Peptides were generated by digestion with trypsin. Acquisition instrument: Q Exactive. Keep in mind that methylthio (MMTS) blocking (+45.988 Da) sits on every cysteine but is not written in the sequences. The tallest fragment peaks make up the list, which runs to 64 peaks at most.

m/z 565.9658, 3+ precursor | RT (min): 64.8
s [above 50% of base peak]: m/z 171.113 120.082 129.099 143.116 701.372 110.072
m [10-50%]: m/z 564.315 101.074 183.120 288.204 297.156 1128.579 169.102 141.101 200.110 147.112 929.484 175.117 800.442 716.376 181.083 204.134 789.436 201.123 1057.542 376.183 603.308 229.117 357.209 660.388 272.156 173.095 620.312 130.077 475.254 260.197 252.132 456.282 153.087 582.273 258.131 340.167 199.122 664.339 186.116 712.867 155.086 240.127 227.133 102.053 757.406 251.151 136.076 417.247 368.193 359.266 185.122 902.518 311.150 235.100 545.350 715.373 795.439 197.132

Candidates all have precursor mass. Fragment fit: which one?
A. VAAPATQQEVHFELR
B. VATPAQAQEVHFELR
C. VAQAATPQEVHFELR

Chosen: B (VATPAQAQEVHFELR).

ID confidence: 0.99
Peaks accounted for:
  175.117 y1
  288.204 y2
  417.247 y3
  564.315 y4
  701.372 y5
  800.442 y6
  929.484 y7
  1057.542 y8
  1128.579 y9
  664.339 y11(2+)
  712.867 y12(2+)
  171.113 b2
  620.312 y10-NH3(2+)
  143.116 a2
  297.156 PAQ internal
  368.193 PAQA internal
  110.072 immonium H
  120.082 immonium F
Likely also present: VEKVPGGQLEDSVVLK (3+, m/z 566.32): y1 147.112, b2 229.117, y2 260.197, y3 359.266, b4 456.282, y6 660.388, y7 789.436, b8 795.439, y8 902.518